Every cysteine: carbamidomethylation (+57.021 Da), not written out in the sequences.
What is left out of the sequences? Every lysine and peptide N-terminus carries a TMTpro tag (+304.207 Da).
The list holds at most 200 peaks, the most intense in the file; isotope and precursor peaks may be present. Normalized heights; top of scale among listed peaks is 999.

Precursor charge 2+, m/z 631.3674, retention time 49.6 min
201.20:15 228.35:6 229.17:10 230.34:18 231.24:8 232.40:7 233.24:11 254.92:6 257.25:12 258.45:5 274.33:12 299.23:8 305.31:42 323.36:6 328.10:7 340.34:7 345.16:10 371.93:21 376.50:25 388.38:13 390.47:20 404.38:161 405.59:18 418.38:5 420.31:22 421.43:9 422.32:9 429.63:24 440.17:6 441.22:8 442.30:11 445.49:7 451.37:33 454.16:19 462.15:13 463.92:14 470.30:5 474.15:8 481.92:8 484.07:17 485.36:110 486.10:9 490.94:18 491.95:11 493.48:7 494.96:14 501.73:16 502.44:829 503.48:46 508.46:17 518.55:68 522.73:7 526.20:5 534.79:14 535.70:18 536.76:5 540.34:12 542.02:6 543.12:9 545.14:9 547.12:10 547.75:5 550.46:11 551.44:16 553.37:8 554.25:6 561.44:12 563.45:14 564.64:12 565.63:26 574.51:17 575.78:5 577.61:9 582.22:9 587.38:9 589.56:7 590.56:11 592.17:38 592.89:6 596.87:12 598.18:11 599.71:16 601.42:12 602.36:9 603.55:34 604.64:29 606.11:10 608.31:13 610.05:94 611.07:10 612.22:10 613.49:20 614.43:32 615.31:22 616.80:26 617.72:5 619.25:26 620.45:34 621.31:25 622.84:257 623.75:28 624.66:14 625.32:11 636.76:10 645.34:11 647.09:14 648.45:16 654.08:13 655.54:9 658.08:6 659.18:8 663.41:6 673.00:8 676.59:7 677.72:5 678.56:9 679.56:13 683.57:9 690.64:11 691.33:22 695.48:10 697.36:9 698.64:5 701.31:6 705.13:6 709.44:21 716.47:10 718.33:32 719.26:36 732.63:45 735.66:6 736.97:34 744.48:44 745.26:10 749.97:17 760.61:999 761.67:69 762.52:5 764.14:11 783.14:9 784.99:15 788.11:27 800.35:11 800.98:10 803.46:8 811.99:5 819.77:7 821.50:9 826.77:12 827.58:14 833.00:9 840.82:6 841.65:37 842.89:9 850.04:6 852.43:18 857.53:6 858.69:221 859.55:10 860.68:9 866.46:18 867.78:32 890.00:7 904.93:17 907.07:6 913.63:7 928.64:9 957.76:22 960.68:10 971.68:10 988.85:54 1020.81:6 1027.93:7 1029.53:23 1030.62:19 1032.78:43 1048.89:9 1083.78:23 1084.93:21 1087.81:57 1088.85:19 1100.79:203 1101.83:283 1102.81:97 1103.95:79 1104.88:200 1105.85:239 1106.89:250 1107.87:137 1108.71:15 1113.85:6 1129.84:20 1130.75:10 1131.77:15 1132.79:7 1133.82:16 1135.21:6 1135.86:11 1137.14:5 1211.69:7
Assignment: VNLEPMVR
Confidence: secure
Next best: none
Elemental formula: C49[13C]7H97N13[15N]2O15S; Monoisotopic mass: 1260.7185 Da; Precursor error: +1.4 ppm; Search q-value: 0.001; Order taken from the database: L3-E4, P5-M6
Assigned peaks: 376.50 is a1 | 404.38 is b1 | 485.36 is y4-17 | 502.44 is y4 | 503.48 is y4 isotope | 518.55 is b2 | 603.55 is a3 | 622.84 is precursor-18(2+) | 732.63 is a4 | 744.48 is y6 | 760.61 is b4 | 761.67 is b4 isotope | 841.65 is y7-17 | 858.69 is y7 | 859.55 is y7 isotope | 988.85 is b6 | 1087.81 is b7 | 1088.85 is b7 isotope

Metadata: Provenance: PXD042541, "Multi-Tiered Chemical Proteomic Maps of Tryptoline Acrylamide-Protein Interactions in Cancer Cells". The sample comes from Homo sapiens. The study maps protein targets of stereochemically defined, alkyne-tagged tryptoline acrylamide electrophiles (stereoprobes) in human cancer cells. It combines protein-directed and cysteine-directed activity-based protein profiling of compound-treated cells. Each run appears to combine several compound treatments in one multiplexed sample. Experimental condition: strain: Ramos; material: cells. Enzymatic digestion was performed using trypsin. How were the ions fragmented? By CID. Fragment masses are of low resolution, good to about 0.5 m/z.